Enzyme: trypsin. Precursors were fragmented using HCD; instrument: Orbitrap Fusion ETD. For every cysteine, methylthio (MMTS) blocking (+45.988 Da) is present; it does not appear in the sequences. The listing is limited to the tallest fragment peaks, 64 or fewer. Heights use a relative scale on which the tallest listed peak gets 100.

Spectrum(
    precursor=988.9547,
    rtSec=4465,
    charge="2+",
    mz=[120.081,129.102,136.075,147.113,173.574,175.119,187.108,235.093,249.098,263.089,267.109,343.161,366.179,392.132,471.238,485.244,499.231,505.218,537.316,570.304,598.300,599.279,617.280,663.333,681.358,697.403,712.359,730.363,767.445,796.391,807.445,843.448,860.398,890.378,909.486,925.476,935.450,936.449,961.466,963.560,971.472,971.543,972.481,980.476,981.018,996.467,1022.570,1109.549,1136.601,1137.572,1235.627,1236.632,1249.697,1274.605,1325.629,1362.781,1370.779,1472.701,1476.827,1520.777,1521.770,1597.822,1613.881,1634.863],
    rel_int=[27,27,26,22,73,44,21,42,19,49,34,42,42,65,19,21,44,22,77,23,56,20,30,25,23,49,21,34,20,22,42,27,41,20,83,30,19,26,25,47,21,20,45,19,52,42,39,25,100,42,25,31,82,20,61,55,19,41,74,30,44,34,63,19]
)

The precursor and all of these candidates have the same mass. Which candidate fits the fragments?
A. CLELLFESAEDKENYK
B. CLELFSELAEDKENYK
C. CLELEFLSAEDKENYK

Select B (CLELFSELAEDKENYK). Counting the matched b and y ions gives 8 for A, 10 for B and 8 for C.

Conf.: almost certain, 99%
Labelled peaks:
| m/z | ion |
|---|---|
| 120.081 | imm F |
| 129.102 | y1-H2O |
| 136.075 | imm Y |
| 147.113 | y1 |
| 235.093 | a2 |
| 263.089 | b2 |
| 392.132 | b3 |
| 505.218 | b4 |
| 681.358 | y5 |
| 796.391 | y6 |
| 996.467 | y8 |
| 1109.549 | y9 |
| 1325.629 | y11 |
| 1472.701 | y12 |